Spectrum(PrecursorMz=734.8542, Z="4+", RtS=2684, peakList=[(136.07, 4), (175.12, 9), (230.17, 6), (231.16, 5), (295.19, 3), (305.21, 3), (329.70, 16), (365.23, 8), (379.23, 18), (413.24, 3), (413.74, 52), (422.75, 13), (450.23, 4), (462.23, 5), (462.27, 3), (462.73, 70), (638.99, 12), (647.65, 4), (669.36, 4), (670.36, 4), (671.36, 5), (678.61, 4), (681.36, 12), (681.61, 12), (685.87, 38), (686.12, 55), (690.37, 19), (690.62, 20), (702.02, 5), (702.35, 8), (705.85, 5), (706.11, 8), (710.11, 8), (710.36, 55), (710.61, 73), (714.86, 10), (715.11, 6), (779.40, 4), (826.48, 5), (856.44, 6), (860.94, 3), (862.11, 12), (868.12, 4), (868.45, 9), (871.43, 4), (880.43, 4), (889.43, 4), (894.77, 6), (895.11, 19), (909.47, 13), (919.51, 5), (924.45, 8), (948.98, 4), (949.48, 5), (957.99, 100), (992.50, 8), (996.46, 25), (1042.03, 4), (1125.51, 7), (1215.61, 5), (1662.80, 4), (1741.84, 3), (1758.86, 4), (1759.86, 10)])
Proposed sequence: (+304.21)-RQS(+79.97)VS(+79.97)PPYK(+304.21)EPSAYQSSTR (confidence 99%)
Monoisotopic mass: 2935.4127 Da
Matched intensity: 53%
Bond coverage: 10 of 18
Protein: Cyclin-dependent kinase 12 (CDK12, Q9NYV4)
Neutral mass: 2935.388 Da
Peak identities: [(175.12, "y1 +R"), (450.23, "y4 +SST"), (996.46, "y9"), (1125.51, "y10 +E"), (779.40, "y11++ +K(+304.21)"), (860.94, "y12++ +Y"), (909.47, "y13++ +P"), (957.99, "y14++ +P"), (638.99, "y14+++"), (231.16, "b1++ +(+304.21)-R"), (295.19, "b2++ +Q"), (647.65, "b10+++"), (948.98, "y14-H2O++"), (949.48, "y14-NH3++"), (992.50, "y15-H3PO4++"), (1042.03, "y16-H3PO4++"), (329.70, "b3-H3PO4++"), (379.23, "b4-H3PO4++"), (924.45, "b5-H3PO4"), (462.73, "b5-H3PO4++"), (710.36, "p-H3PO4++++"), (919.51, "int PPYK(+304.21)E"), (136.07, "Y immonium"), (305.21, "intact tag"), (710.61, "p-H3PO4++++ M+1")]

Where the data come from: Species in the dataset: Homo sapiens and Bos taurus. Conditions of this sample: strain: Expi293; material: cell line tryptic peptides; treatment: pooled quench conditions; extract: phosphopeptide enriched (Zr IMAC); pooled channels: Tris, hydroxylamine, methylamine quench. Proteins were digested with trypsin. The fragmentation method was HCD, and the measurements were made on Orbitrap Ascend.